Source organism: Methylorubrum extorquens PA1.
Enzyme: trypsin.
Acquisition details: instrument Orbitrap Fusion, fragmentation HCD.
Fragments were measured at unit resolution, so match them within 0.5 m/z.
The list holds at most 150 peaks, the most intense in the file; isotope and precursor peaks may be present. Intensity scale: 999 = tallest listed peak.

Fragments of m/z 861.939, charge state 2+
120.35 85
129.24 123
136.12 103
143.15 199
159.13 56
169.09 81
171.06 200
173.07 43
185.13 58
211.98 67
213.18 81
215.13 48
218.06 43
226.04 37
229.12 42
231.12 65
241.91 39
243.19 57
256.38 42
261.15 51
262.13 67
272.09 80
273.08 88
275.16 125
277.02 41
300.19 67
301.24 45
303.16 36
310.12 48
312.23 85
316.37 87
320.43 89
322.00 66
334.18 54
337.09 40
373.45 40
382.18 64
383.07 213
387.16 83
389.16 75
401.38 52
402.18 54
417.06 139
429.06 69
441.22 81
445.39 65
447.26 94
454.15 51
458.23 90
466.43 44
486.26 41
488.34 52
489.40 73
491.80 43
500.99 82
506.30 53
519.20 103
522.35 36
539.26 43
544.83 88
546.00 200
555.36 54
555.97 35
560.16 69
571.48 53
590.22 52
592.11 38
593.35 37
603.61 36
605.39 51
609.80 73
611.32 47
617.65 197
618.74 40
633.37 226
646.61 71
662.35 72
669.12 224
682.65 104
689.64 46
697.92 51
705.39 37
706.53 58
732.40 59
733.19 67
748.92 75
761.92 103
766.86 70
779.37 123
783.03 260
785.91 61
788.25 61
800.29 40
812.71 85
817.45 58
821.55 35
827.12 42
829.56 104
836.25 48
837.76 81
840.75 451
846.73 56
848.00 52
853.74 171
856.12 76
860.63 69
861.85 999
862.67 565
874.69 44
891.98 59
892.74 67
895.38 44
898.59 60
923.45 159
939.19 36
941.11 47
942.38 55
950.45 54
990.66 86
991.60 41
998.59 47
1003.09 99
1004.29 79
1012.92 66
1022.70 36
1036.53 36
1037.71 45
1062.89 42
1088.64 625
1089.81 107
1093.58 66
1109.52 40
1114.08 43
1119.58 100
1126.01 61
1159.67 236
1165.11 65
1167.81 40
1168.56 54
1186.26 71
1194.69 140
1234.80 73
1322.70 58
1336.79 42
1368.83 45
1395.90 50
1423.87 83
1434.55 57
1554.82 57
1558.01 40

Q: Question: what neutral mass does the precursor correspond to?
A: 1721.863 Da. Working: subtract the proton mass 1.00728 from the m/z, then multiply by 2.

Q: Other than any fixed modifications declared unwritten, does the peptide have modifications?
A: Yep: carbamylation on the N-terminus.

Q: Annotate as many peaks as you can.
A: y15 2+ (783.03), y12 2+ (633.37), y13 2+ (669.12), b11 2+ (617.65), y8 (923.45), y11 (1194.69), y3 (275.16), imm. Y (136.12), b10 (1119.58), b4 (458.23), b3 (387.16), b2 (272.09), y5 (489.40), y10 (1093.58), b1 (159.13), y2 (218.06), y13 (1336.79), b8 (800.29), y9 (1022.70)

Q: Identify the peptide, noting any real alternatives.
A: (carb)-DLDAATAVYRDTLGAK
Assignment confidence: strong

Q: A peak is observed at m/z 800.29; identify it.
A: The peak at m/z 800.29 comes from b8, that is, the first 8 residues (DLDAATAV), charge 1+.

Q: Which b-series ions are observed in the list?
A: b1, b2, b3, b4, b8, b10 and b11.

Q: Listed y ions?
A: y2, y3, y5, y8, y9, y10, y11, y12, y13 and y15.